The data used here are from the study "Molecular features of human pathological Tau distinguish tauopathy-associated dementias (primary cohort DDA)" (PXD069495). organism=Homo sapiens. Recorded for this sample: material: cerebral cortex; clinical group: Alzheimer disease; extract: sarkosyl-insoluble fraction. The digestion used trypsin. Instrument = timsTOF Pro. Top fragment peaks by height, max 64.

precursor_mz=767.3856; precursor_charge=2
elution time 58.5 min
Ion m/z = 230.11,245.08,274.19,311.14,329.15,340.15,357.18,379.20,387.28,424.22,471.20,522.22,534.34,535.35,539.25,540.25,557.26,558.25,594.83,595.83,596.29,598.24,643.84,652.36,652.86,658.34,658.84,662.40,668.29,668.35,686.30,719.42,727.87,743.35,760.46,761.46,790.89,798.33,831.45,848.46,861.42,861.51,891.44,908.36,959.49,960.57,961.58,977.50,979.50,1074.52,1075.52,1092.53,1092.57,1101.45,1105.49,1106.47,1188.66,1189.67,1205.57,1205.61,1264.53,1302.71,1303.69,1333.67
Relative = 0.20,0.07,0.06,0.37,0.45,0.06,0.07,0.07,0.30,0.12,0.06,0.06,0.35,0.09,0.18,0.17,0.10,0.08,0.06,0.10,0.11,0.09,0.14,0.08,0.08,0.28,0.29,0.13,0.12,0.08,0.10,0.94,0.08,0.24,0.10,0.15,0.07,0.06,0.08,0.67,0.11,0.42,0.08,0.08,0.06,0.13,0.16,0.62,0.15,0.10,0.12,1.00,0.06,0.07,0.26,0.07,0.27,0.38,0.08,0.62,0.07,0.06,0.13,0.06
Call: EAQLDEEGQFLVR [99%]
Mass error: +6.2 ppm
Bond coverage: 10 of 12
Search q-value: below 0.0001
Protein: Guanylate cyclase soluble subunit beta-1 (GUCY1B1, Q02153)
Residues: 28-40
Ions assigned: internal DE = 245.08 | y2 = 274.19 | b3-H2O = 311.14 | b3 = 329.15 | internal QLD = 357.18 | y3 = 387.28 | b4-H2O = 424.22 | y4 = 534.34 | b5-H2O = 539.25 | b5 = 557.26 | y11-H2O++ = 658.34 | y11-NH3++ = 658.84 | y5 = 662.40 | b6-H2O = 668.29 | b6 = 686.30 | y6 = 719.42 | y7-NH3 = 831.45 | y7 = 848.46 | y8-H2O = 959.49 | y8 = 977.50 | y9-H2O = 1074.52 | y9-NH3 = 1075.52 | y9 = 1092.53 | y10 = 1205.61 | y11 = 1333.67
Likely also present: TQNPMVTGTSVLGVK/2 at m/z 766.42, with b2 = 230.11 | y8 = 760.46 | y9 = 861.51 | y10 = 960.57 | y12 = 1188.66 | y13 = 1302.71